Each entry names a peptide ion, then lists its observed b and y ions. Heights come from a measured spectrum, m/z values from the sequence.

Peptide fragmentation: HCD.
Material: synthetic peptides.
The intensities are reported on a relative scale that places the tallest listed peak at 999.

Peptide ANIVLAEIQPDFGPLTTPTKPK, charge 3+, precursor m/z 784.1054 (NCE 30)
	[147.113,193] (y1)
	[186.087,999] (b2)
	[244.166,344] (y2)
	[299.171,937] (b3)
	[398.240,334] (b4)
	[511.324,89] (b5)
	[570.361,234] (y5)
	[593.845,58] (y11 2+)
	[699.885,610] (y13 2+)
	[763.914,110] (y14 2+)
	[820.456,73] (y15 2+)
	[884.978,120] (y16 2+)
	[920.496,286] (y17 2+)
	[977.038,260] (y18 2+)
	[982.593,125] (y9)
	[1026.572,196] (y19 2+)
	[1186.683,132] (y11)
	[1398.763,636] (y13)
	[1526.821,63] (y14)

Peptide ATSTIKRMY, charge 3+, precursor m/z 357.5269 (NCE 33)
	[173.092,66] (b2)
	[182.081,88] (y1)
	[299.163,20] (y4 2+)
	[313.122,24] (y2)
	[355.705,115] (y5 2+)
	[406.228,116] (y6 2+)
	[449.744,203] (y7 2+)
	[469.223,254] (y3)
	[500.268,69] (y8 2+)
	[597.318,999] (y4)
	[710.402,571] (y5)
	[811.449,340] (y6)
	[898.482,95] (y7)

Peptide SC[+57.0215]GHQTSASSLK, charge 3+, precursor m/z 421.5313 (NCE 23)
	[147.113,114] (y1)
	[248.070,104] (b2)
	[434.261,164] (y4)
	[505.298,185] (y5)
	[508.262,999] (y10 2+)
	[588.277,538] (y11 2+)
	[592.330,167] (y6)
	[693.378,146] (y7)

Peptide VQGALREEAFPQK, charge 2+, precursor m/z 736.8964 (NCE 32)
	[147.113,93] (y1)
	[228.134,78] (b2)
	[275.171,48] (y2)
	[285.156,25] (b3)
	[356.193,9] (b4)
	[372.224,735] (y3)
	[442.235,18] (b8 2+)
	[477.754,40] (b9 2+)
	[519.293,58] (y4)
	[551.288,20] (b10 2+)
	[590.330,45] (y5)
	[599.814,18] (b11 2+)
	[623.333,36] (y11 2+)
	[625.378,19] (b6)
	[663.844,15] (b12 2+)
	[687.362,70] (y12 2+)
	[719.372,43] (y6)
	[754.421,21] (b7)
	[883.463,111] (b8)
	[954.500,225] (b9)
	[1004.516,6] (y8)
	[1101.569,999] (b10)
	[1117.600,27] (y9)
	[1245.659,115] (y11)
	[1326.680,96] (b12)

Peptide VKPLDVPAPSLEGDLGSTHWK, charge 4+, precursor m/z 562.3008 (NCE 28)
	[147.113,68] (y1)
	[228.171,72] (b2)
	[326.705,28] (b6 2+)
	[333.192,76] (y2)
	[375.231,164] (b7 2+)
	[410.750,41] (b8 2+)
	[414.722,37] (y7 2+)
	[476.237,571] (y13 3+)
	[500.746,44] (y9 2+)
	[532.267,247] (y15 3+)
	[565.267,51] (y10 2+)
	[565.290,51] (y16 3+)
	[621.809,64] (y11 2+)
	[652.403,264] (b6)
	[658.331,52] (y5)
	[665.325,115] (y12 2+)
	[673.678,75] (y19 3+)
	[713.852,999] (y13 2+)
	[715.352,191] (y6)
	[716.376,29] (y20 3+)
	[749.370,148] (y14 2+)
	[797.897,222] (y15 2+)
	[820.493,157] (b8)
	[828.436,51] (y7)
	[1000.485,70] (y9)
	[1129.527,32] (y10)

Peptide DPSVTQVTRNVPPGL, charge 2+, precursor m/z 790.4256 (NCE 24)
	[132.102,12] (y1)
	[213.087,12] (b2)
	[286.176,103] (y3)
	[300.119,18] (b3)
	[383.229,999] (y4)
	[399.187,13] (b4)
	[492.759,8] (b9 2+)
	[500.235,22] (b5)
	[549.781,55] (b10 2+)
	[599.315,75] (b11 2+)
	[628.294,16] (b6)
	[647.841,80] (b12 2+)
	[696.367,14] (b13 2+)
	[724.878,51] (b14 2+)
	[727.362,27] (b7)
	[732.912,20] (y14 2+)
	[752.441,16] (y7)
	[853.489,40] (y8)
	[952.557,24] (y9)
	[1080.616,24] (y10)
	[1098.554,21] (b10)
	[1181.664,61] (y11)
	[1197.622,508] (b11)